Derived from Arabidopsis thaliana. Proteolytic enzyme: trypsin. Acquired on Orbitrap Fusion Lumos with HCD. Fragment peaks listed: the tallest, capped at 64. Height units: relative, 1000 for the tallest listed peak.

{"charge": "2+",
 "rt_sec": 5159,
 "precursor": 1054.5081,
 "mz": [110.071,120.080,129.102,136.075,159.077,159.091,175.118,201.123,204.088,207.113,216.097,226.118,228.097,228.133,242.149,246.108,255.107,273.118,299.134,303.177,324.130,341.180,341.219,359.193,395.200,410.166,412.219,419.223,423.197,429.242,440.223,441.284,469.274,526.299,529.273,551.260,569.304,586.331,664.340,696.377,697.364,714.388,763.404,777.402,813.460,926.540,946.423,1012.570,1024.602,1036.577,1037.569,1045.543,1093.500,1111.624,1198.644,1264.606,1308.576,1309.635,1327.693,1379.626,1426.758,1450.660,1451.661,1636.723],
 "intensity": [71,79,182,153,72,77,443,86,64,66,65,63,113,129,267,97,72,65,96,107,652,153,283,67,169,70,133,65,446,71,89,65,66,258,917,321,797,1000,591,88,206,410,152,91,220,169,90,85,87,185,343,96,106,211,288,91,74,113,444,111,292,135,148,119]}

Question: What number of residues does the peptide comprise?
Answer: Length: 20 residues.

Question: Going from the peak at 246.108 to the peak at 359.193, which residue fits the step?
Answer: Gap: 113.085 | Match: leucine or isoleucine (L/I) | Residue mass: 113.084

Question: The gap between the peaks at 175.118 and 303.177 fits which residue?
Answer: That is a gap of 128.059, so it matches glutamine (Q) (residue mass 128.059).

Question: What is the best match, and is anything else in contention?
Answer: SASLIWAASQFGSTGDPEQR
Probability: 99%
Alternative assignments: none found

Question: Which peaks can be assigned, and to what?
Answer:
120.080	imm. F
159.077	b2
159.091	imm. W
175.118	y1
228.097	b3-H2O
246.108	b3
303.177	y2
341.180	b4-H2O
359.193	b4
529.273	y4
946.423	y9
1093.500	y10
1308.576	y12
1379.626	y13
1450.660	y14
1451.661	y14 M+1
1636.723	y15

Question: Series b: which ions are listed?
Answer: b2, b3 and b4.